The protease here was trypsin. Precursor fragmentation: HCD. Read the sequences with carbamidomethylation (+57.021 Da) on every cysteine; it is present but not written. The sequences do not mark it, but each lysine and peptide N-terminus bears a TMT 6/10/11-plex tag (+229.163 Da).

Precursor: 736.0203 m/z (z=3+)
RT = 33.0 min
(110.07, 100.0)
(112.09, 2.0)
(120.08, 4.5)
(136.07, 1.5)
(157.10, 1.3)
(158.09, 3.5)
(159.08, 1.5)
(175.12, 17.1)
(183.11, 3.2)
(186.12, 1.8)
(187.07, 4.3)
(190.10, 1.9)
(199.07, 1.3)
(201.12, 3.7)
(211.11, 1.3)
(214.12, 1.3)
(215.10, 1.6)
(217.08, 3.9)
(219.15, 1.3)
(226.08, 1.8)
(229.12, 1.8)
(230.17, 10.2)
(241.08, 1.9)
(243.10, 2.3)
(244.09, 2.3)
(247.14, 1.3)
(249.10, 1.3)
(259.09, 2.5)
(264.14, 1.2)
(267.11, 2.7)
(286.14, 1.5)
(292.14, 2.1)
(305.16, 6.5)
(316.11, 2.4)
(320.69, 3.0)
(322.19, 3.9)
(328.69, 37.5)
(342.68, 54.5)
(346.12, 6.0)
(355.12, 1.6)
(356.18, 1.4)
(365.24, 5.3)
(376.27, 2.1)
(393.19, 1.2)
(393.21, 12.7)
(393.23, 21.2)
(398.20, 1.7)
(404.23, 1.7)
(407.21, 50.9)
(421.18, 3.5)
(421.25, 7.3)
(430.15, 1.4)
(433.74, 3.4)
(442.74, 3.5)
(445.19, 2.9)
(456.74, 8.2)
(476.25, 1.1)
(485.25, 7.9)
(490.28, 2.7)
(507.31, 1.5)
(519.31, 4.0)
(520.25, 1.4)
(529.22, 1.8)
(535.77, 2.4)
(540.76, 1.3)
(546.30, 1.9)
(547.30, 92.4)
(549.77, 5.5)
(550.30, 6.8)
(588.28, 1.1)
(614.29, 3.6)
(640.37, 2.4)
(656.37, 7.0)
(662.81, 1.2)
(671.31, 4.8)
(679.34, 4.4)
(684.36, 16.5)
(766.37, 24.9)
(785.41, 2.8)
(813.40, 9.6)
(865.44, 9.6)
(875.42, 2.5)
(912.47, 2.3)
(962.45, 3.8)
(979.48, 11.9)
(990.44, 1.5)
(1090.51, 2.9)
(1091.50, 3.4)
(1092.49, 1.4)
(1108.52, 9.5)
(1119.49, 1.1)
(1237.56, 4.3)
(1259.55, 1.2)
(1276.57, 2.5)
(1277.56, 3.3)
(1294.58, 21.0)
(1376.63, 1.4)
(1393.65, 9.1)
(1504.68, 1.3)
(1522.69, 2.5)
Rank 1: YPGHEVGEENVSEEVFR (99%)
Elemental formula: C94[13C]4H145N24[15N]O33 | Explained intensity: 87%
Peak labels:
110.07 → imm H
112.09 → imm R-NH3
120.08 → imm F
136.07 → imm Y
157.10 → int. VG
158.09 → y(1)-NH3
159.08 → int. GE-CO
175.12 → y(1)
186.12 → int. NV-CO
187.07 → int. GE
199.07 → int. SE-H2O
201.12 → int. EV-CO
211.11 → int. EV-H2O
214.12 → int. NV
217.08 → int. SE
219.15 → int. VF-CO
226.08 → int. EN-H2O
229.12 → int. EV
230.17 → tag ion
241.08 → int. EE-H2O
244.09 → int. EN
247.14 → int. VF
249.10 → int. HE-H2O
259.09 → int. EE
267.11 → int. HE
286.14 → int. EVG
292.14 → int. PGH
305.16 → y(2)-NH3
316.11 → int. GEE
322.19 → y(2)
342.68 → b(4)++
346.12 → int. SEE
365.24 → a(1)
393.23 → b(1)
398.20 → b(5)-H2O++
404.23 → y(3)-NH3
407.21 → b(5)++
421.18 → int. PGHE
421.25 → y(3)
430.15 → int. GEEN
445.19 → int. VSEE
456.74 → b(6)++
476.25 → b(7)-H2O++
485.25 → b(7)++
490.28 → b(2)
519.31 → a(3)
520.25 → int. PGHEV
540.76 → b(8)-H2O++
547.30 → b(3)
549.77 → b(8)++
550.30 → y(4)
614.29 → b(9)++
656.37 → a(4)
671.31 → b(10)++
679.34 → y(5)
684.36 → b(4)
766.37 → y(6)
785.41 → a(5)
813.40 → b(5)
865.44 → y(7)
912.47 → b(6)
962.45 → y(8)-NH3
979.48 → y(8)
1090.51 → y(9)-H2O
1091.50 → y(9)-NH3
1108.52 → y(9)
1237.56 → y(10)
1276.57 → y(11)-H2O
1277.56 → y(11)-NH3
1294.58 → y(11)
1376.63 → y(12)-NH3
1393.65 → y(12)
1504.68 → y(13)-H2O
1522.69 → y(13)